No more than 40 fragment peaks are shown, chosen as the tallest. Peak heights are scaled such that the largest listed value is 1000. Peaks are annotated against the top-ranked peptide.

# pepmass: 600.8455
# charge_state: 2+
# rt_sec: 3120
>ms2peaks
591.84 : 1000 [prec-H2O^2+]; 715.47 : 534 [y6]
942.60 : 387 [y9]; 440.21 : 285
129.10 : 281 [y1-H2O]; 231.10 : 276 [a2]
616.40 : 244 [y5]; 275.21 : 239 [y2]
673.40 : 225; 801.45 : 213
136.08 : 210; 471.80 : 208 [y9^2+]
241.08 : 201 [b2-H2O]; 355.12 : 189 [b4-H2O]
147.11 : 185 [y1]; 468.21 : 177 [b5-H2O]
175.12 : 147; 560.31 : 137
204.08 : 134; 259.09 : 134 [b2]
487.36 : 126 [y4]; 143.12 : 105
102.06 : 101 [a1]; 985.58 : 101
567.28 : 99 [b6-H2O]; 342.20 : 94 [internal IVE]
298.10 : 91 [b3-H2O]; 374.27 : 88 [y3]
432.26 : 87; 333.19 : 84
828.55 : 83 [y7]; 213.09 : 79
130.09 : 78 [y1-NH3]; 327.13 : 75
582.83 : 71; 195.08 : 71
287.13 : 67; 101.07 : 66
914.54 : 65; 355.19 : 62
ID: EEGGIVELVKK (prob. 99%)
Modified residues: none | Precursor mass error: +0.2 ppm | Matched intensity: 68% | Protein's organism: Marchantia polymorpha | Precursor neutral mass: 1199.676 Da | Residues whose order the peaks leave open: none

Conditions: This one is from Marchantia polymorpha. Experimental condition: run type: fraction series; material: thallus with rhizoids; pooled conditions: Tak-1, Tak-2, Mpfer-1, Mpmri-1; extract: strong cation exchange fractionation; fraction: SCX fraction 7. The enzyme used for digestion was trypsin. Spectra were recorded on Q Exactive Plus using HCD fragmentation.